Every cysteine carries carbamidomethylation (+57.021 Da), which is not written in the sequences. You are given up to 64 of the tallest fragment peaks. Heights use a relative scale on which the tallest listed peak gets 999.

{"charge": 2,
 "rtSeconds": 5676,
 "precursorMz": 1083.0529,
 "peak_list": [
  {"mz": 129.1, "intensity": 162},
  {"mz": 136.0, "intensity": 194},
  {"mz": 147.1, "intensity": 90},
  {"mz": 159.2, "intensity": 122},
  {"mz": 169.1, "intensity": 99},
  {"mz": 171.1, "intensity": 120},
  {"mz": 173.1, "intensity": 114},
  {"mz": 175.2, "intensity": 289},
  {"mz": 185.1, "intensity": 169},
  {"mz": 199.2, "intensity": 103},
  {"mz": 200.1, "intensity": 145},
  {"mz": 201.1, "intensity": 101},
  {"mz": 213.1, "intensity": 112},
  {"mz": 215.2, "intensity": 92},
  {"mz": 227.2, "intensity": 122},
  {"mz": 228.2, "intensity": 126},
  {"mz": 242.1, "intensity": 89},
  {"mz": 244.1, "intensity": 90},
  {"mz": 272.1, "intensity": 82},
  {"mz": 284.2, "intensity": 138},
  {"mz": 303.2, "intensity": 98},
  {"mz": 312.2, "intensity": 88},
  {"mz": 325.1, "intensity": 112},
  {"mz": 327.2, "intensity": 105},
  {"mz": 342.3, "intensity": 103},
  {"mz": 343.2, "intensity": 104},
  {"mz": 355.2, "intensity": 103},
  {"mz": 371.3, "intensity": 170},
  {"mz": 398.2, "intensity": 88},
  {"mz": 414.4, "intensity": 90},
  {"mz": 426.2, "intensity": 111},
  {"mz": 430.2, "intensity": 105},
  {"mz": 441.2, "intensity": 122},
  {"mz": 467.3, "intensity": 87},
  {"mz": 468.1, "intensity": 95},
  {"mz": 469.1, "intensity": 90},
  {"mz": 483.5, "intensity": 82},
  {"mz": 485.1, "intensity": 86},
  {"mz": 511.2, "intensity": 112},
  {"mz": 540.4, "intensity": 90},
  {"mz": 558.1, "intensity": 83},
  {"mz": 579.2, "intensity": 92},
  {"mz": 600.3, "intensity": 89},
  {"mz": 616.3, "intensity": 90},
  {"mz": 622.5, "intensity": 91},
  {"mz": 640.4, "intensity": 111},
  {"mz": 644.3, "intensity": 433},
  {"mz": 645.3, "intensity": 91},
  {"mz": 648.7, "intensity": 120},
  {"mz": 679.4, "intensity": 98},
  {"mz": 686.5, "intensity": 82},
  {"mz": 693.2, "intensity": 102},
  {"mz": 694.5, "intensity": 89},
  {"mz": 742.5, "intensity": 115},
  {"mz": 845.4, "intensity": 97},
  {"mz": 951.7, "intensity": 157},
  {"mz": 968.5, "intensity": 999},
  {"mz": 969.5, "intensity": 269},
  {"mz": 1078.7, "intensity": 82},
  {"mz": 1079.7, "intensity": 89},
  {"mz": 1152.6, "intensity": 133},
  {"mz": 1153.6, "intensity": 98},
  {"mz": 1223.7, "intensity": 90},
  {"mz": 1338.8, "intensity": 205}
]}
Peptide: AVLSNDQVDAALPNLPGWER [99%]
Modified residues: none
Elemental formula: C95H149N27O31
Calculated mass: 2164.0913 Da
Bonds covered: 10 of 19
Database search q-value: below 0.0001
Taxon: Mycolicibacterium smegmatis
Observed mass: 2164.091 Da
Assigned peaks: 159.2 imm(W), 171.1 b2, 175.2 y1, 284.2 b3, 343.2 a4, 371.3 b4, 467.3 b5-H2O, 600.3 b6, 644.3 y5, 645.3 y5 isotope, 968.5 y8, 969.5 y8 isotope, 1152.6 y10, 1153.6 y10 isotope, 1223.7 y11, 1338.8 y12

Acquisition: Sample from Mycolicibacterium smegmatis. Conditions of this sample: material: whole cells; medium: Middlebrook 7H9; time: mid-exponential phase (OD600 0.8); genotype: nagA deletion mutant. The peptides result from digestion with trypsin. Note that the instrument was Orbitrap Fusion. Low-resolution MS/MS; allow 0.5 m/z on fragment masses.